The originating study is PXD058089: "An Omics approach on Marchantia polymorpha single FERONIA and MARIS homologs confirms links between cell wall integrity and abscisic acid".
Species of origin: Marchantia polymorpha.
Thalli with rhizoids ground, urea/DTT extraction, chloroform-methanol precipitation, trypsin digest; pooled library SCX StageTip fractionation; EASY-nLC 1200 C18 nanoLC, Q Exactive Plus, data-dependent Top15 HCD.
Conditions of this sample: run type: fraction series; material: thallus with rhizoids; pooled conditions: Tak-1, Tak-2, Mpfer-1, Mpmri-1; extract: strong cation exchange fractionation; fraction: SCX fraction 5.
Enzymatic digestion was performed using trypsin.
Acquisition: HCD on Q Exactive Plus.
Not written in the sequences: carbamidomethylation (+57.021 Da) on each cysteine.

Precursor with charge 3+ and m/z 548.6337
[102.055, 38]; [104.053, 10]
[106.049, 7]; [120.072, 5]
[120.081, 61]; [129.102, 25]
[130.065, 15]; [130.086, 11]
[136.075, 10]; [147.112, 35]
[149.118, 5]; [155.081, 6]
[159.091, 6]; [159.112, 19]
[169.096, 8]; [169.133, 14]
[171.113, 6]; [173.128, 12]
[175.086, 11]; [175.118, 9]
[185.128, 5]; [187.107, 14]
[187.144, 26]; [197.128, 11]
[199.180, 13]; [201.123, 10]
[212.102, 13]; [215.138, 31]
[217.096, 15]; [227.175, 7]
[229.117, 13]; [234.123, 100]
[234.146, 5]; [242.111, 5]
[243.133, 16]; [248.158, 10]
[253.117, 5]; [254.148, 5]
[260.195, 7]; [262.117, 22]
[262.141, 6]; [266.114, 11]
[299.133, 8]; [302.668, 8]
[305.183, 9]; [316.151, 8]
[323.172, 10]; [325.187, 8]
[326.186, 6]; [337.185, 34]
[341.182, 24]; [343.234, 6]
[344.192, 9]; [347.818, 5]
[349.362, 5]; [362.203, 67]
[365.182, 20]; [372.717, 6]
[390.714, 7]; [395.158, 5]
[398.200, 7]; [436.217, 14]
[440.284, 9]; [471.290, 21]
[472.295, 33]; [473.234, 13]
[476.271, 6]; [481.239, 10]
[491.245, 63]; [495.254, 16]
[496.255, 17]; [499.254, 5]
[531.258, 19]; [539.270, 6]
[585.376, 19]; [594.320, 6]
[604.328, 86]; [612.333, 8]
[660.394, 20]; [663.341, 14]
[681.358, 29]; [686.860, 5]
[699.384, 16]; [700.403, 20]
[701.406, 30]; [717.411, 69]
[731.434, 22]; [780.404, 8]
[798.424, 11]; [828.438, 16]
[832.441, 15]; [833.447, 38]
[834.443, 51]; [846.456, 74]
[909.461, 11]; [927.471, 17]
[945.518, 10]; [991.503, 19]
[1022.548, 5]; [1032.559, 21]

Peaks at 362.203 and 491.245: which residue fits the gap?
Between the peaks lies a gap of 129.042, matching glutamate (E), for which the residue mass is 129.043.

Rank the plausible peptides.
1) ITGPGSVSVELLEGGTK: secure

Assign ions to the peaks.
147.11 = y1+, 248.16 = y2+, 305.18 = y3+, 362.20 = y4+, 491.25 = y5+, 604.33 = y6+, 302.67 = y6++, 717.41 = y7+, 846.46 = y8+, 945.52 = y9+, 1032.56 = y10+, 686.86 = y14++, 215.14 = b2+, 612.33 = b7+, 798.42 = b9+, 927.47 = b10+, 129.10 = y1-H2O+, 130.09 = y1-NH3+, 344.19 = y4-H2O+, 473.23 = y5-H2O+, 828.44 = y8-H2O+, 197.13 = b2-H2O+, 254.15 = b3-H2O+, 495.25 = b6-H2O+, 594.32 = b7-H2O+, 681.36 = b8-H2O+, 909.46 = b10-H2O+, 1022.55 = b11-H2O+, 187.14 = a2+, 212.10 = int(GPG), 242.11 = int(PGS), 299.13 = int(GPGS), 316.15 = int(SVE), 341.18 = int(PGSV), 102.06 = E immonium

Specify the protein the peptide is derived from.
Dihydrolipoyl dehydrogenase (AXG93_2015s1160, A0A176W2X0), residues 169 to 185.

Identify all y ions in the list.
y1, y2, y3, y4, y5, y6, y7, y8, y9, y10 and y14.